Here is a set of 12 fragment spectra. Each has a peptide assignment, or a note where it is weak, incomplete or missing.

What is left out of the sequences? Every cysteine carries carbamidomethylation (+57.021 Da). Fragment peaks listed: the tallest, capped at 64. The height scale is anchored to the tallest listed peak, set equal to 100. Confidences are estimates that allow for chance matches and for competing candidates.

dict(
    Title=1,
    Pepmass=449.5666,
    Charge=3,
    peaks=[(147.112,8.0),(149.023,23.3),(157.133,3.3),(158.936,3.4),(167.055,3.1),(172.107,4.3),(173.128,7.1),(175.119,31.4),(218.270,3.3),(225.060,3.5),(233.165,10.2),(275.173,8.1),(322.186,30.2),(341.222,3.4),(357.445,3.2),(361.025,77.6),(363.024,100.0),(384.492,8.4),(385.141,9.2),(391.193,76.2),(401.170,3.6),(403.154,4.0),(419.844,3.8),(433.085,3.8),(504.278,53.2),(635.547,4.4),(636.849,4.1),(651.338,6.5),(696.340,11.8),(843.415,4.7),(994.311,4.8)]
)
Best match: AIHPGYGFLSER
Confidence: fairly high
Other contenders: nothing close
Modifications: none; Bond coverage: 5 of 11; Protein: Pyruvate carboxylase 1 (pyc-1, O17732); Residues the ladder does not order: A1-H3, P4-G7, S10-E11
Annotated peaks: 175.119 y1, 391.193 y3, 504.278 y4, 651.338 y5, 322.186 b3, 696.340 b7, 843.415 b8, 157.133 a2

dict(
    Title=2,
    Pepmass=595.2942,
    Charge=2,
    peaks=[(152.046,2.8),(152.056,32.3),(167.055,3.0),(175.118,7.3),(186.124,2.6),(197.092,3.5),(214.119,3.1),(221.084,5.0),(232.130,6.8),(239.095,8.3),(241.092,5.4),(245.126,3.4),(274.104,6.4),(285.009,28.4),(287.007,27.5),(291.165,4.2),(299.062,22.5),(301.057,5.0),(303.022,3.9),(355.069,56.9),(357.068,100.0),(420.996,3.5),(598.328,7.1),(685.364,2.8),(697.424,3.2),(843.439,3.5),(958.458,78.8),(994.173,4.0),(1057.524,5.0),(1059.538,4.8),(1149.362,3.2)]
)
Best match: DLRNVSTGDVN
Confidence: high
Other contenders: nothing close
Modifications: none; Bond coverage: 5 of 10; Protein: Keratin, type I cytoskeletal 10 (KRT10, P13645); Residues the ladder does not order: D1-V5, T7-G8
Annotated peaks: 232.130 y2, 598.328 b5, 685.364 b6, 843.439 b8, 958.458 b9, 1057.524 b10, 214.119 y2-18, 274.104 TGD internal

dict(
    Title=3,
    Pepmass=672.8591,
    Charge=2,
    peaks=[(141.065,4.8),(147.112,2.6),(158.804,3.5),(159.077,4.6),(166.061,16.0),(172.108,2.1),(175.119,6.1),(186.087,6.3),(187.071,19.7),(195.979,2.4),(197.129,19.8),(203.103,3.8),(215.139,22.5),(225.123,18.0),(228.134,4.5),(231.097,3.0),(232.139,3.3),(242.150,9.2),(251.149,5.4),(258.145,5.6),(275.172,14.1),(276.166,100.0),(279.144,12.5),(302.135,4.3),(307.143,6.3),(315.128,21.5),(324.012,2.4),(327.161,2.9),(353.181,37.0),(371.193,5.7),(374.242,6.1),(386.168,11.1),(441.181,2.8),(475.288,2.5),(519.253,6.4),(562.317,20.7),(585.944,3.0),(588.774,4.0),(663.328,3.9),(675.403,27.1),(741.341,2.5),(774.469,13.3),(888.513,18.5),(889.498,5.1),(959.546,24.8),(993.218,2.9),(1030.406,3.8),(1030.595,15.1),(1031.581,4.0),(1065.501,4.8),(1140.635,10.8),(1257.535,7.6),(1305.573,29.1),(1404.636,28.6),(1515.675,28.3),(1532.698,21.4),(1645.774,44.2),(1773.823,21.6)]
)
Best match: GEQAANVLSTVQK
Confidence: high
Other contenders: nothing close
Modifications: none; Bond coverage: 11 of 12; Protein: Probable methylcrotonoyl-CoA carboxylase beta chain, mitochondrial (mccc-2, P34385); Residues the ladder does not order: G1-E2
Annotated peaks: 147.112 y1, 275.172 y2, 374.242 y3, 475.288 y4, 562.317 y5, 675.403 y6, 774.469 y7, 888.513 y8, 959.546 y9, 1030.595 y10, 187.071 b2, 315.128 b3, 386.168 b4, 258.145 y2-17, 1140.635 y11-18, 159.077 a2

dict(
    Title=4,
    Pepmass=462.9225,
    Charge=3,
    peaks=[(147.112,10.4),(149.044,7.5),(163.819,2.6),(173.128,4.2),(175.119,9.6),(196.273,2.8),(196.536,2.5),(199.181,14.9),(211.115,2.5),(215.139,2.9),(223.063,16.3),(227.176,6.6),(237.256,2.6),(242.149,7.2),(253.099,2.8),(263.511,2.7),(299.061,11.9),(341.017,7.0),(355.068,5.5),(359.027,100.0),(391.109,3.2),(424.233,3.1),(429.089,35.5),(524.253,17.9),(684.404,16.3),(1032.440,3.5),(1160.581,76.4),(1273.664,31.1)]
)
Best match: unknown

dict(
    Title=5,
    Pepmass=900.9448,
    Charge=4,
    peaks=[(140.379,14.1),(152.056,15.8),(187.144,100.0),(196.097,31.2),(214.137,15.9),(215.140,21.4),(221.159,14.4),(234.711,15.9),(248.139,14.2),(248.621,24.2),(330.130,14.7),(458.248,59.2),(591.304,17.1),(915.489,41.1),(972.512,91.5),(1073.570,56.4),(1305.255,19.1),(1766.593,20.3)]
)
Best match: TLADEEEVLFDLVDGKN(+0.98)GPEAANVTGPAGVNVSGSK
Confidence: low
Other contenders: TLADEEEVLFDLVDGKNGPEAAN(+0.98)VTGPAGVNVSGSK - very low
Annotated peaks (best match): 591.304 y6, 915.489 y10, 458.248 y10^2+, 972.512 y11, 1073.570 y12, 215.140 b2, 187.144 a2

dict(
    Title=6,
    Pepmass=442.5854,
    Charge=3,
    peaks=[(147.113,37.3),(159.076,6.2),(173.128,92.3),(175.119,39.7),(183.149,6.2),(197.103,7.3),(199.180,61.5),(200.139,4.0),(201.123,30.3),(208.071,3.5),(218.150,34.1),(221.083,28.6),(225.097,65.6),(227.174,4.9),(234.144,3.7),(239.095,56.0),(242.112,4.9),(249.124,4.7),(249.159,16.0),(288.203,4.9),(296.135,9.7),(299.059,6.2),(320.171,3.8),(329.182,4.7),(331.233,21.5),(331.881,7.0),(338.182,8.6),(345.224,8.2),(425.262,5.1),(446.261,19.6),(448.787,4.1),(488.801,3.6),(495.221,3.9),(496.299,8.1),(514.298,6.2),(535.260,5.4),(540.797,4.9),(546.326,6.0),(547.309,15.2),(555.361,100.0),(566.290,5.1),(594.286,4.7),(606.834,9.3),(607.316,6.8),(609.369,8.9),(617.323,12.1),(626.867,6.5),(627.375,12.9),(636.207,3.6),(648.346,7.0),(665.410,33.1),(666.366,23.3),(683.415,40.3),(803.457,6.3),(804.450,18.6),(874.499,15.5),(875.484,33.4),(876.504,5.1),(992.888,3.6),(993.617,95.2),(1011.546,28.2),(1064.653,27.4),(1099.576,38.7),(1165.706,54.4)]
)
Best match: LISHAGSLTN(+0.98)LAK
Confidence: high
Other contenders: nothing close
Modifications: deamidation on N10; Bond coverage: 9 of 12; Protein: Nucleolar protein 56 (nol-56, Q21276); Residues the ladder does not order: S3-H4, G6-L8
Annotated peaks: 147.113 y1, 218.150 y2, 331.233 y3, 446.261 y4, 547.309 y5, 804.450 y8, 875.484 y9, 1099.576 y11, 606.834 y12^2+, 227.174 b2, 200.139 y2-18, 201.123 y2-17, 648.346 b7-18, 199.180 a2, 296.135 SHA internal, 320.171 ISH-18 internal, 329.182 AGSL internal, 338.182 ISH internal

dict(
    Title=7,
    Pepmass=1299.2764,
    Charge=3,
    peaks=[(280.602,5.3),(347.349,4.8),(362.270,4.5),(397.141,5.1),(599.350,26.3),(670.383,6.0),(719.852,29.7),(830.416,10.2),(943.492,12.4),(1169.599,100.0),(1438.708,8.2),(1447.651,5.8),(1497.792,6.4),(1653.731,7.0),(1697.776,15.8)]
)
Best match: VVPWNHPIDTESDYDGLFLSN(+0.98)GPGDPEICAPLVDR
Confidence: low
Other contenders: nothing close
Annotated peaks: 599.350 y5, 670.383 y6, 943.492 y8, 1169.599 y10, 1438.708 y13, 719.852 y13^2+, 1697.776 y16, 830.416 b7, 1653.731 b14

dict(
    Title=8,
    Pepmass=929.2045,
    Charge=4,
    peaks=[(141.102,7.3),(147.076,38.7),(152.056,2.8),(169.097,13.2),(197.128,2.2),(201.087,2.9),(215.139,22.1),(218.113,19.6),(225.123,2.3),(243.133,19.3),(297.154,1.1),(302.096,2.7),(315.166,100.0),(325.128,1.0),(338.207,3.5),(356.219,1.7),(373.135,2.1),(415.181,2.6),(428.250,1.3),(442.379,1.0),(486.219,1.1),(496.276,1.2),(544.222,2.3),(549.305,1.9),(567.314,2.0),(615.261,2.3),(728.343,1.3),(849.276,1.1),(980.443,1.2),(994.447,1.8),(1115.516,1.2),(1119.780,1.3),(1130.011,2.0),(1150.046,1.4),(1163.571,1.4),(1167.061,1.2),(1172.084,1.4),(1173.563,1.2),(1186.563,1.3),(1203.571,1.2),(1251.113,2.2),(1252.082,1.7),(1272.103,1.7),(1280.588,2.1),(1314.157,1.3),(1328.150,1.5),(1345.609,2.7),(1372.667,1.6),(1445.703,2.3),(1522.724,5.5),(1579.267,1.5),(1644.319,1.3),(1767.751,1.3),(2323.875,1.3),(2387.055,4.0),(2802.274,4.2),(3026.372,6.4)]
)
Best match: EILGTAQSVGCTIDGQHPHDIIESIAN(+0.98)GEIEIPAQ
Confidence: medium
Other contenders: EILGTAQSVGCTIDGQ(+0.98)HPHDIIESIANGEIEIPAQ - very low
Positional isomers that this scan does not fully resolve.
Annotated peaks (best match): 147.076 y1, 218.113 y2, 315.166 y3, 428.250 y4, 243.133 b2, 356.219 b3, 1445.703 b14, 1115.516 b21^2+, 1172.084 b22^2+, 1522.724 b29^2+, 1579.267 b30^2+, 201.087 y2-17, 297.154 y3-18, 225.123 b2-18, 338.207 b3-18, 496.276 b5-18, 567.314 b6-18, 1163.571 b22-17^2+, 1328.150 b25-17^2+, 3026.372 b29-18, 215.139 a2, 141.102 PA-28 internal, 169.097 PA internal, 302.096 N(+0.98)GE internal, 373.135 AN(+0.98)GE internal, 415.181 N(+0.98)GEI internal

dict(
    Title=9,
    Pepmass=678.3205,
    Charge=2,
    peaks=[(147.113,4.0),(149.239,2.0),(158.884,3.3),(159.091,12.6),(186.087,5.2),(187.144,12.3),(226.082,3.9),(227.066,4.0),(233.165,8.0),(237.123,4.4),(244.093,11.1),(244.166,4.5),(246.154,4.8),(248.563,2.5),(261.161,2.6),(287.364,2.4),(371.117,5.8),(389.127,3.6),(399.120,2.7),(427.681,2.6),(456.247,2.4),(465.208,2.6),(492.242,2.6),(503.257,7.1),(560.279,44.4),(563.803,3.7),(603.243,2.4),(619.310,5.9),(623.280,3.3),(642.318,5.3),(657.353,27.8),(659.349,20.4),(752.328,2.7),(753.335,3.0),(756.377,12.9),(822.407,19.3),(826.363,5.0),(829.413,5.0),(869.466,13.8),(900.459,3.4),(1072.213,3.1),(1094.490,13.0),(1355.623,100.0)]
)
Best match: LFNEVEGTCTGK selected as M+1
Confidence: medium
Other contenders: nothing close
Annotated peaks: 147.113 y1, 465.208 y4, 623.280 y6, 752.328 y7, 1094.490 y10, 261.161 b2, 233.165 a2, 753.335 y7 isotope

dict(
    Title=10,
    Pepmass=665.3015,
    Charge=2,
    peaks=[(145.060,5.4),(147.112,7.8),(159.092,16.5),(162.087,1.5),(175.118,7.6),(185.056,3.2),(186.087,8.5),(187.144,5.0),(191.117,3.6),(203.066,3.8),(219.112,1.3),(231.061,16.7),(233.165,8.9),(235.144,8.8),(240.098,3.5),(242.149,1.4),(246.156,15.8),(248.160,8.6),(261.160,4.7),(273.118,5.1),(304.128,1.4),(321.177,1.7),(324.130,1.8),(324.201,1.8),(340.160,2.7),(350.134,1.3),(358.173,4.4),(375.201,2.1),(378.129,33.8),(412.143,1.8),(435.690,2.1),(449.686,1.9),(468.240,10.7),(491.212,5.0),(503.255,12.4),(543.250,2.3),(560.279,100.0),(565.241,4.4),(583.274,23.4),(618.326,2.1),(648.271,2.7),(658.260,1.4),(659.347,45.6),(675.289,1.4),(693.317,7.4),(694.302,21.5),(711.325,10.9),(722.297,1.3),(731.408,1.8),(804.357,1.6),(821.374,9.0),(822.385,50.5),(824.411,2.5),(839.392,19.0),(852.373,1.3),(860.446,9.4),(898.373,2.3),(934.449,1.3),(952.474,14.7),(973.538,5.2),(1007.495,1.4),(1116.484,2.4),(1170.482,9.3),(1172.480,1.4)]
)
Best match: DDFLQQN(+0.98)GYTK
Confidence: high
Other contenders: nothing close
Modifications: deamidation on N7; Bond coverage: 8 of 10; Protein: V-type proton ATPase catalytic subunit A (vha-13, Q9XW92); Residues the ladder does not order: G8-Y9
Annotated peaks: 147.112 y1, 248.160 y2, 468.240 y4, 583.274 y5, 711.325 y6, 839.392 y7, 952.474 y8, 231.061 b2, 378.129 b3, 491.212 b4, 693.317 y6-18, 694.302 y6-17, 821.374 y7-18, 203.066 a2, 350.134 a3

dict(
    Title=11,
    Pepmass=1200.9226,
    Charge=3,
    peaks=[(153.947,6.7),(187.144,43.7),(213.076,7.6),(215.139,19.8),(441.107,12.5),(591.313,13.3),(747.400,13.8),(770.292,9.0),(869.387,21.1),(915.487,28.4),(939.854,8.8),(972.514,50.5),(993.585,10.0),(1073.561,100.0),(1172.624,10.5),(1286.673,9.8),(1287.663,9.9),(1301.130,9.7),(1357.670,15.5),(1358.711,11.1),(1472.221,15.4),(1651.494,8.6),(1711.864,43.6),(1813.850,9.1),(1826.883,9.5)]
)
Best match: TLADEEEVLFDLVDGKN(+0.98)GPEAANVTGPAGVNVSGSK
Confidence: medium
Other contenders: TLADEEEVLFDLVDGKNGPEAAN(+0.98)VTGPAGVNVSGSK - very low
Positional isomers that this scan does not fully resolve.
Annotated peaks (best match): 591.313 y6, 747.400 y8, 915.487 y10, 972.514 y11, 1073.561 y12, 1172.624 y13, 1286.673 y14, 1711.864 y19, 1826.883 y20, 1301.130 y27^2+, 1357.670 y28^2+, 215.139 b2, 869.387 b8-18, 187.144 a2

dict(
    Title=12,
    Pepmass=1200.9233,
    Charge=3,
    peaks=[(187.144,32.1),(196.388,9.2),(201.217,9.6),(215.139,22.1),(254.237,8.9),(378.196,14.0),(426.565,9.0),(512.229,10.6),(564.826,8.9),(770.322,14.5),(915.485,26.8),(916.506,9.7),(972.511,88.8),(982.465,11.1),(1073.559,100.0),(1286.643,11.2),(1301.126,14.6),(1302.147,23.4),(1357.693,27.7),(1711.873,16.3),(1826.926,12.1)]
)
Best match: TLADEEEVLFDLVDGKN(+0.98)GPEAANVTGPAGVNVSGSK
Confidence: low
Other contenders: TLADEEEVLFDLVDGKNGPEAAN(+0.98)VTGPAGVNVSGSK - very low
Annotated peaks (best match): 378.196 y4, 915.485 y10, 972.511 y11, 1073.559 y12, 1357.693 y15, 1711.873 y19, 1301.126 y27^2+, 215.139 b2, 512.229 b5-18, 770.322 b7-18, 982.465 b9-18, 187.144 a2

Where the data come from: The sample is from Caenorhabditis elegans. The proteins were cleaved with trypsin. Instrument = Q Exactive. These are deconvoluted peaks, so an ion of higher charge, the precursor included, can appear at its 1+ m/z.